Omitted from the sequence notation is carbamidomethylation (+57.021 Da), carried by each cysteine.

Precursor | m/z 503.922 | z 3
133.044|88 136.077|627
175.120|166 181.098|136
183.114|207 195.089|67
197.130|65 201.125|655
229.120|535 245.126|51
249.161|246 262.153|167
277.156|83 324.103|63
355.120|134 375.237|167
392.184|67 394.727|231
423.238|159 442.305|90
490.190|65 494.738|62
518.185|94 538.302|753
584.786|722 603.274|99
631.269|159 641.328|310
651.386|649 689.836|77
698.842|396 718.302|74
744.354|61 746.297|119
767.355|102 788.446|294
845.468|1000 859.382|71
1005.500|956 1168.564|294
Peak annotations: 175.120 [y1 +R], 262.153 [y2 +S], 375.237 [y3 +L], 538.302 [y4 +Y], 651.386 [y5 +I], 788.446 [y6 +H], 394.727 [y6²⁺], 845.468 [y7 +G], 423.238 [y7²⁺], 1005.500 [y8 +C], 1168.564 [y9 +Y], 584.786 [y9²⁺], 641.328 [y10²⁺ +L], 698.842 [y11²⁺ +D], 229.120 [b2 +ID], 859.382 [b7], 245.126 [y2-NH3], 494.738 [y8-NH3²⁺], 689.836 [y11-H2O²⁺], 201.125 [a2], 195.089 [internal GH], 249.161 [internal LY-CO], 277.156 [internal LY], 324.103 [internal YC], 355.120 [internal CGH], 392.184 [internal DLY], 518.185 [internal YCGH], 133.044 [immonium C(cam)], 136.077 [immonium Y]
Best hit: IDLYCGHIYLSR (99%)
Mods: only the fixed ones; Chemical formula: C68H104N18O19S; Monoisotopic mass: 1508.7446 Da; Explained intensity: 89%; Backbone bonds with an ion: 11 of 11; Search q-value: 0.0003; Protein: Putative superoxide reductase (KsCSTR_48350, Q1PVQ5); Residues: 62-73; Precursor neutral mass: 1508.744 Da; Peptide ends: one end was not made by the enzyme; Order not fixed by the main ion series: none

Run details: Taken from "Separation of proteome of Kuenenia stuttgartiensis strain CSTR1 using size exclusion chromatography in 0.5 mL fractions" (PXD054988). Taxonomy: Candidatus Kuenenia stuttgartensis. The sample: run type: fraction series; strain: CSTR1; material: cell extract; extract: size exclusion fraction F18 (0.5 mL); fraction: F18. The digesting enzyme was trypsin. Acquisition details: instrument Orbitrap Fusion, fragmentation HCD.